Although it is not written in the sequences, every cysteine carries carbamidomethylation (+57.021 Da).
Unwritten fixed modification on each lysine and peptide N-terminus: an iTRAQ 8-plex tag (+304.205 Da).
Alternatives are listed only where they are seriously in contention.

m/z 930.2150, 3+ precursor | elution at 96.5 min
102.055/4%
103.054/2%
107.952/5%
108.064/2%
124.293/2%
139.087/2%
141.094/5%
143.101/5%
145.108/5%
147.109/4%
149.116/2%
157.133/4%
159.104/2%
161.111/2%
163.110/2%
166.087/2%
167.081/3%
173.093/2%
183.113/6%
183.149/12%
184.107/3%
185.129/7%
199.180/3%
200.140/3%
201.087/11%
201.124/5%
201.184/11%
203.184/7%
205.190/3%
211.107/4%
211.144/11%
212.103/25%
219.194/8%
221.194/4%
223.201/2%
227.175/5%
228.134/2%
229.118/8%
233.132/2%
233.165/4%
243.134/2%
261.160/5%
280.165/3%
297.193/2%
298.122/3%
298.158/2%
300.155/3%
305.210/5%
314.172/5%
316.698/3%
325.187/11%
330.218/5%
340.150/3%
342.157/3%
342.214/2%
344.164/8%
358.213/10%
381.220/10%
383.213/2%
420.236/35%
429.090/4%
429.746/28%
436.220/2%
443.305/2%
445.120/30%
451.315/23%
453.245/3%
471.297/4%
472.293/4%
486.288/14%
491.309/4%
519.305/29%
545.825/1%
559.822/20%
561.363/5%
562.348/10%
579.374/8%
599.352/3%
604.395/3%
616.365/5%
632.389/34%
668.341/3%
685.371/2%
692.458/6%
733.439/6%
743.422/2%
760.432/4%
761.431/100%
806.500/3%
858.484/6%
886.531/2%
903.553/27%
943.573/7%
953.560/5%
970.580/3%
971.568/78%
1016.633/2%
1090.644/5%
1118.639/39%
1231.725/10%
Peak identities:
102.055 Imm-E
157.133 int LA-CO
173.093 int AE-CO
183.149 int PL-CO
184.107 int PN-CO
185.129 int LA
199.180 int LL-CO
200.140 int NI-CO
201.087 int AE
201.124 int EV-CO
211.107 int EV-H2O
211.144 int PL
212.103 int PN
227.175 int LL
228.134 int NI
229.118 int EV
233.165 int LF-CO
243.134 int IE
261.160 int LF
300.155 int AEV
305.210 cleaved tag
314.172 int LAE
325.187 int IPN
358.213 int PLF
420.236 b1
451.315 y1
453.245 int PNIQ
471.297 int PLFL
491.309 a2
519.305 b2
561.363 y2-H2O
562.348 y2-NH3
579.374 y2
604.395 a3
632.389 b3
692.458 y3
733.439 a4
743.422 b4-H2O
761.431 b4
806.500 y4
858.484 b5
886.531 y5-NH3
903.553 y5
943.573 a6
953.560 b6-H2O
971.568 b6
1016.633 y6
1090.644 a7
1118.639 b7
1231.725 b8
Likeliest peptide: DVIEPLFLLAEVEIPNIQK
ID confidence: 0.99
Monoisotopic mass: 2787.6247 Da | Mass error: -0.6 ppm | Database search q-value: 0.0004 | Measured neutral mass: 2787.623 Da | Stretches of unproven order: L9-E13

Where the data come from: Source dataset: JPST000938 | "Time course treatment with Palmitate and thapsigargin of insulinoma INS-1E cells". The analysed material came from Rattus rattus. The digestion used trypsin. Tandem mass spectra were obtained on LTQ Orbitrap Velos by means of HCD fragmentation.